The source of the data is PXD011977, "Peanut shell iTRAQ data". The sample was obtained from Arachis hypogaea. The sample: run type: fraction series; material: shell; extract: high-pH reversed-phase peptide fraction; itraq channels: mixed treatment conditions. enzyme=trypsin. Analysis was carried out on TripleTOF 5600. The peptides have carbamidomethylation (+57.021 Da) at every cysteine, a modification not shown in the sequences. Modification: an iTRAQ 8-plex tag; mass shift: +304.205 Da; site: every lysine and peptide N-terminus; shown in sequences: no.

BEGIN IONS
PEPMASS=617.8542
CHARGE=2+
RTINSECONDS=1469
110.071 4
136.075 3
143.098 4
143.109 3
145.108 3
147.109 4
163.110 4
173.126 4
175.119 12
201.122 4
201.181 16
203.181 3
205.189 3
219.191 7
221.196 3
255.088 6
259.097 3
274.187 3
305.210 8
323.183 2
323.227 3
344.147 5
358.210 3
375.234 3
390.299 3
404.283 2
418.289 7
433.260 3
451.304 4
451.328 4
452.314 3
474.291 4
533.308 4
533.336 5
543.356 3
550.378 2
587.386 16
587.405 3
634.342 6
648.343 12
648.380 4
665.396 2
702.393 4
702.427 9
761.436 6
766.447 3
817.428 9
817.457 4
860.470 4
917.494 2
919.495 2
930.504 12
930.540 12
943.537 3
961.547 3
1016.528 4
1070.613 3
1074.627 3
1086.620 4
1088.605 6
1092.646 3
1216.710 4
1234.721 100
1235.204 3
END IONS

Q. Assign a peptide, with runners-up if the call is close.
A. IDDIVTVR
Probability: 0.99
Other contenders: nothing close

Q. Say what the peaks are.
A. 175.119 y1; 274.187 y2; 305.210 whole tag; 344.147 int(DDI); 358.210 y3-NH3; 375.234 y3; 390.299 a1; 418.289 b1; 474.291 y4; 533.336 b2; 587.386 y5; 648.343 b3; 702.427 y6; 761.436 b4; 817.428 y7; 860.470 b5; 943.537 b6-H2O; 961.547 b6; 1234.721 prec

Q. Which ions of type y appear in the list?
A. y1, y2, y3, y4, y5, y6 and y7.